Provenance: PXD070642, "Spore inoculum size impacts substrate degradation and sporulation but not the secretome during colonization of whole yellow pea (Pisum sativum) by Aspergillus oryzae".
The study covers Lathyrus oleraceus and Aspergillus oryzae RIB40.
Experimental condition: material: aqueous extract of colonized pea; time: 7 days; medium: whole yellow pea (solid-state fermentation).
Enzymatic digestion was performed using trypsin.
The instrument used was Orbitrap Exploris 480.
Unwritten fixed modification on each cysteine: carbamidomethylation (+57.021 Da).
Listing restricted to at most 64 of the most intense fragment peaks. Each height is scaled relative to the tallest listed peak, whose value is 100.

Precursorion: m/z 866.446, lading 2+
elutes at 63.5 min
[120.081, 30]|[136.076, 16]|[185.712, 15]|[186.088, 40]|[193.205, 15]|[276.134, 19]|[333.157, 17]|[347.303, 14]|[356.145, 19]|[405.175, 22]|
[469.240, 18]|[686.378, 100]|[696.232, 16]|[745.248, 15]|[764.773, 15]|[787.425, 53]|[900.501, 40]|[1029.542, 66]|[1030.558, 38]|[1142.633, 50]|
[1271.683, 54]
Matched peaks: 686.378: y6 | 787.425: y7 +T | 900.501: y8 +L | 1029.542: y9 +E | 1142.633: y10 +I | 1271.683: y11 +E | 186.088: b2 +AN | 333.157: b3 +F | 276.134: internal FQ | 356.145: internal PEE | 405.175: internal FQE | 120.081: F immonium
Best match: ANFQEIELTPEEIAK (99%)
Modifications: none
Bonds covered: 8 of 14
Source protein: D-xylose reductase [NAD(P)H] (AO090023000264, Q2UHY1)
Protein positions: 278-292
Protein's organism: Aspergillus oryzae